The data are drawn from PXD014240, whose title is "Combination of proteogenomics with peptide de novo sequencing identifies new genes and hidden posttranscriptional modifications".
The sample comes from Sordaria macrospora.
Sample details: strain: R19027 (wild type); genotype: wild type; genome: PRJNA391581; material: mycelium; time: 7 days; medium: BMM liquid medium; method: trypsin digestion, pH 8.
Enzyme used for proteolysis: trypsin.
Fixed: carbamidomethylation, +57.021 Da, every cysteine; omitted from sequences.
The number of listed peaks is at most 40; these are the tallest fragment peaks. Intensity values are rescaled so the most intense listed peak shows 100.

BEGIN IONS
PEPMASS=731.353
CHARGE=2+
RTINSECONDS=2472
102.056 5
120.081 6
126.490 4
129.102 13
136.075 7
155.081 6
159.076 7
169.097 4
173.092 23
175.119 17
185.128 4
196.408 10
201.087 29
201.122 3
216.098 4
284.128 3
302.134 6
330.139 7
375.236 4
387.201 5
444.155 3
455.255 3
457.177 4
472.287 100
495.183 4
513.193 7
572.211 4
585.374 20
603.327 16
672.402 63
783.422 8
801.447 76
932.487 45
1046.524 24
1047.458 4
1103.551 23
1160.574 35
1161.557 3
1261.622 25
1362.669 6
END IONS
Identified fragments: 175.119 y1 | 375.236 y3 | 472.287 y4 | 585.374 y5 | 672.402 y6 | 801.447 y7 | 932.487 y8 | 1046.524 y9 | 1103.551 y10 | 1160.574 y11 | 1261.622 y12 | 201.087 b2 | 302.134 b3 | 284.128 b3-H2O | 513.193 b6-NH3 | 173.092 a2 | 159.076 int. TG | 201.122 int. SL | 216.098 int. TGG | 330.139 int. TGGN | 102.056 E immonium
Likeliest peptide: AETGGNMESLPSIR
Probability: 0.99
Other possibilities: none
Chemical formula: C59H100N18O23S | Explained intensity: 82% | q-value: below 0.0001 | Protein match: RING-type E3 ubiquitin transferase (SMACR_00086, A0A8S8ZIU7) | Taxon: Sordaria macrospora | Observed mass: 1460.691 Da